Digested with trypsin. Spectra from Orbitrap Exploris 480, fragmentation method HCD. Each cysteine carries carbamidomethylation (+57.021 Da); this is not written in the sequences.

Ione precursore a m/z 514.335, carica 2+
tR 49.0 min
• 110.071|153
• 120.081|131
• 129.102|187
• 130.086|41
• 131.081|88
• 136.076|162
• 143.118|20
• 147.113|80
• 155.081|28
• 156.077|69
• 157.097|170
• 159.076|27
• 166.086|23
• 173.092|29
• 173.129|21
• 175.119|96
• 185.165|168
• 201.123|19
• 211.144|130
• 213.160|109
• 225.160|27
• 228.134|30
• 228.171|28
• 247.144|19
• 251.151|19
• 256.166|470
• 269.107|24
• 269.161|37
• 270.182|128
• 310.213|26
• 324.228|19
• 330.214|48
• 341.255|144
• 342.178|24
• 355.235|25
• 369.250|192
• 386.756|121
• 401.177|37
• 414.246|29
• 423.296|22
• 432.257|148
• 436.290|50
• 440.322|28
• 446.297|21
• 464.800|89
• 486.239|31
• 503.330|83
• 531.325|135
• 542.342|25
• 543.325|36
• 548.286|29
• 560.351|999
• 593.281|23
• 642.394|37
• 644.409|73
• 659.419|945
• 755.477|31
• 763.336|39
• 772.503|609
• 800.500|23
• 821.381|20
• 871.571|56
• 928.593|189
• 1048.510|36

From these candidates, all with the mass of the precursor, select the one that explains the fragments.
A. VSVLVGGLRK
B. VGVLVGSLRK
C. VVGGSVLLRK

Candidate B: VGVLVGSLRK.

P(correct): 99%
Ion assignments:
147.113  y1
503.330  y4
560.351  y5
659.419  y6
330.214  y6 2+
772.503  y7
386.756  y7 2+
871.571  y8
436.290  y8 2+
928.593  y9
464.800  y9 2+
157.097  b2
256.166  b3
369.250  b4
130.086  y1-NH3
542.342  y5-H2O
543.325  y5-NH3
642.394  y6-NH3
755.477  y7-NH3
129.102  a2
228.171  a3
341.255  a4
173.129  int(SL-CO)
185.165  int(VL-CO)
201.123  int(SL)
213.160  int(VL)
270.182  int(GVL)
414.246  int(GSLR)